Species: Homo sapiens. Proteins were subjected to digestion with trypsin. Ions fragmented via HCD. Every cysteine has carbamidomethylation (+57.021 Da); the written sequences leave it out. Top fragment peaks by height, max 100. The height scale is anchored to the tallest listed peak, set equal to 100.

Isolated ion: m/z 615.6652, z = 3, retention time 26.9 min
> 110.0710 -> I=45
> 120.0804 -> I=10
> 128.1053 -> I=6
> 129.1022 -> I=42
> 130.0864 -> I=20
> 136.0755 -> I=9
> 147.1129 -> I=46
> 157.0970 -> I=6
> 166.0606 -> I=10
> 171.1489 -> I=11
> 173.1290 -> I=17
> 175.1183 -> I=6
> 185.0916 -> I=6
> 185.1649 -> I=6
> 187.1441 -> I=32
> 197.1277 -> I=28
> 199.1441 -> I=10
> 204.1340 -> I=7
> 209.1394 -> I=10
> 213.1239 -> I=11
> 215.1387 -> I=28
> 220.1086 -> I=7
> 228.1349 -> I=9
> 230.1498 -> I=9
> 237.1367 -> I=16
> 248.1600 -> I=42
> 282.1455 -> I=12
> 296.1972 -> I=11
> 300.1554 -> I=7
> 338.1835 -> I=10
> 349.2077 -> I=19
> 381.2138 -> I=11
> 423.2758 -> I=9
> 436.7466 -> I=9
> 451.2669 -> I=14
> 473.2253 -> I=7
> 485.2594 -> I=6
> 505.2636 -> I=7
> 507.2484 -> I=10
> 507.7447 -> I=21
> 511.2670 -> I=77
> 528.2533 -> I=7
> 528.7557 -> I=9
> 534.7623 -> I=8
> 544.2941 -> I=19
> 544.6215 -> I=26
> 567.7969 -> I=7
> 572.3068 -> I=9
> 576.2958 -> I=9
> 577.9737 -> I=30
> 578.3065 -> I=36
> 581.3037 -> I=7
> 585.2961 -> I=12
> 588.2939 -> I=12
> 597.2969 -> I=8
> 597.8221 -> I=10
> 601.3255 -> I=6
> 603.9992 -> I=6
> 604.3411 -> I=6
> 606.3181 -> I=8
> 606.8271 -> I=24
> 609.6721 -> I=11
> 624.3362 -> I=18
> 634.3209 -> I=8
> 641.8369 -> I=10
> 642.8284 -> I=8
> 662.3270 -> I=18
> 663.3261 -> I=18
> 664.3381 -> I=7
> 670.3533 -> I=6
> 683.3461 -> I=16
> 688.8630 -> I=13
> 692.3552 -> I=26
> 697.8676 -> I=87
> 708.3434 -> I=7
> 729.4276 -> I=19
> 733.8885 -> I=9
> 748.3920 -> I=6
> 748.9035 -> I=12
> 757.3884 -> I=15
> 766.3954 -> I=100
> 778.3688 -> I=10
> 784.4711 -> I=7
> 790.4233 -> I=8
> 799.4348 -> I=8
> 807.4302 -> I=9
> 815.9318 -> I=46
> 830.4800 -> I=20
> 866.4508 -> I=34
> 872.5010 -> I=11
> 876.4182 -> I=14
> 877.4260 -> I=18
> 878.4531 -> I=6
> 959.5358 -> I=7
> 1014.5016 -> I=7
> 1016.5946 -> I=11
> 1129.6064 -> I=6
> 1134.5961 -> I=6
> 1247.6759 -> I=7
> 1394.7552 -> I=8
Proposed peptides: {"ITVHFINRDGETLTTK": "confident"}
Modified residues: none
Elemental formula: C81H133N23O26
Theoretical neutral mass: 1843.9792 Da
Error: -2.9 ppm
Intensity explained: 62%
Cleavages seen: 11 of 15
Species: Homo sapiens
Precursor neutral mass: 1843.974 Da
Labelled peaks: 110.07 [imm. H], 120.08 [imm. F], 129.10 [y1-H2O], 130.09 [y1-NH3], 147.11 [y1], 187.14 [a2], 197.13 [b2-H2O], 209.14 [int. VH-CO], 215.14 [b2], 228.13 [int. IN], 230.15 [y2-H2O], 237.14 [int. VH], 248.16 [y2], 296.20 [b3-H2O], 338.18 [y6-NH3++], 349.21 [y3], 451.27 [b4], 511.27 [y13+++], 544.29 [y14+++], 567.80 [y10++], 577.97 [y15+++], 578.31 [y15+++ isotope], 609.67 [prec-H2O+++], 624.34 [y11++], 641.84 [b11++], 683.35 [b12-H2O++], 688.86 [y12-H2O++], 692.36 [b12++], 697.87 [y12++], 748.90 [b13++], 757.39 [y13-H2O++], 766.40 [y13++], 790.42 [b14-H2O++], 799.43 [b14++], 807.43 [y14-NH3++], 815.93 [y14++], 866.45 [y15++], 1134.60 [y10], 1247.68 [y11], 1394.76 [y12]